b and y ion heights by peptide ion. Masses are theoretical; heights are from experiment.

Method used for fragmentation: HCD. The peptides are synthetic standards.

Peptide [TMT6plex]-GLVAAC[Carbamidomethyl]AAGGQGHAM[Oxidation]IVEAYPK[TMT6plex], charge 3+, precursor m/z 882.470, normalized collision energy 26
```text
376.276=20 = y1
473.328=100 = y2
499.344=10 = b3
636.392=20 = y3
690.356=50 = b13^2+
702.381=10 = y10^2+
707.429=30 = y4
725.875=60 = b14^2+
799.392=60 = b15^2+
836.472=30 = y5
855.935=50 = b16^2+
872.486=10 = b7
905.469=30 = b17^2+
935.540=30 = y6
969.990=20 = b18^2+
1005.509=30 = b19^2+
1048.624=20 = y7
1087.040=20 = b20^2+
```

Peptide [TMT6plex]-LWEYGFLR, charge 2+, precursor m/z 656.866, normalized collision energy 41
```text
175.119=100 = y1
288.203=9 = y2
343.254=66 = b1
435.271=5 = y3
492.293=12 = y4
529.334=29 = b2
655.356=47 = y5
658.376=68 = b3
784.399=13 = y6
821.440=20 = b4
878.461=62 = b5
970.478=30 = y7
1025.529=12 = b6
```

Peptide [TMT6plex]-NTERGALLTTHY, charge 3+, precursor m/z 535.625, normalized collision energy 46
```text
182.081=10 = y1
319.140=35 = y2
344.213=29 = b1
365.706=18 = b4^2+
394.217=17 = b5^2+
420.188=4 = y3
429.735=59 = b6^2+
445.261=24 = b2
486.277=100 = b7^2+
542.819=49 = b8^2+
574.303=34 = b3
593.343=15 = b9^2+
730.405=4 = b4
787.426=9 = b5
858.463=20 = b6
971.547=22 = b7
1084.631=13 = b8
```

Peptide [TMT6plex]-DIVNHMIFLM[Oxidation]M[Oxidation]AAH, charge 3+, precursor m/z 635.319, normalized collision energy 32
```text
156.077=44 = y1
227.114=10 = y2
298.151=4 = y3
345.197=4 = b1
404.729=100 = b5^2+
426.691=1 = y7^2+
445.186=3 = y4
458.281=6 = b2
470.250=44 = b6^2+
526.792=26 = b7^2+
557.350=8 = b3
592.222=4 = y5
600.326=17 = b8^2+
656.868=9 = b9^2+
671.393=59 = b4
705.306=4 = y6
730.386=7 = b10^2+
803.903=4 = b11^2+
808.451=12 = b5
839.422=4 = b12^2+
852.374=11 = y7
874.940=3 = b13^2+
939.492=2 = b6
965.458=9 = y8
1052.576=2 = b7
1096.499=2 = y9
```

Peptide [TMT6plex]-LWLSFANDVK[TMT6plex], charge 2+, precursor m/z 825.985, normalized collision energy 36
```text
343.254=98 = b1
376.276=100 = y1
475.344=99 = y2
529.334=61 = b2
590.371=9 = y3
642.418=56 = b3
704.414=19 = y4
729.450=39 = b4
775.451=54 = y5
876.518=8 = b5
922.520=27 = y6
947.555=23 = b6
1009.552=49 = y7
1061.598=11 = b7
1122.636=31 = y8
1176.625=45 = b8
1275.693=9 = b9
1308.715=35 = y9
```